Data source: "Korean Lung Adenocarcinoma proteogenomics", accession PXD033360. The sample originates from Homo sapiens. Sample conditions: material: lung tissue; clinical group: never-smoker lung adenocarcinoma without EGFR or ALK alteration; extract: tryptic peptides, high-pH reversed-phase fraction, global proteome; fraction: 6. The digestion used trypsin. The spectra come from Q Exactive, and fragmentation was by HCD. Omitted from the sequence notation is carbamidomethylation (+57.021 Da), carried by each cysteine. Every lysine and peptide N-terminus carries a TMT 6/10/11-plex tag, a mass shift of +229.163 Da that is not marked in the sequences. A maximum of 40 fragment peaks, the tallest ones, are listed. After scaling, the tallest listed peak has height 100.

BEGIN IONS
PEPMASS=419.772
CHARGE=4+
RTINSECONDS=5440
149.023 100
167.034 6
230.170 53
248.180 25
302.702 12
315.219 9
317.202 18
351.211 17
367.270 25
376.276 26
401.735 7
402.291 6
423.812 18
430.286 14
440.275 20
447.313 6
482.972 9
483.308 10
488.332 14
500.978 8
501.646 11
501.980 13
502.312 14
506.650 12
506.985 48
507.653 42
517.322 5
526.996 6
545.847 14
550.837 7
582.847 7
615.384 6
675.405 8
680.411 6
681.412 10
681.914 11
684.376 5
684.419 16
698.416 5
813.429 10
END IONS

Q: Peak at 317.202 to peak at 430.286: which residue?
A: Gap 113.084: leucine or isoleucine (L/I), residue mass 113.084.

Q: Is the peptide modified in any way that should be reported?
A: Modifications to report: none.

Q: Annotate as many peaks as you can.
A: {"376.276": "y1", "367.270": "y2²⁺", "423.812": "y3²⁺", "488.332": "y4²⁺", "545.847": "y5²⁺", "317.202": "b1", "430.286": "b2", "351.211": "b4²⁺", "615.384": "y6-NH3²⁺", "813.429": "b5-NH3", "402.291": "a2", "230.170": "whole tag"}

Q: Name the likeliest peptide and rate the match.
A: SIRDEIKK
Conf.: 0.99
Alternatives: none found

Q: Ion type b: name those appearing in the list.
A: b1, b2 and b4.

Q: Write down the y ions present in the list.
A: y1, y2, y3, y4 and y5.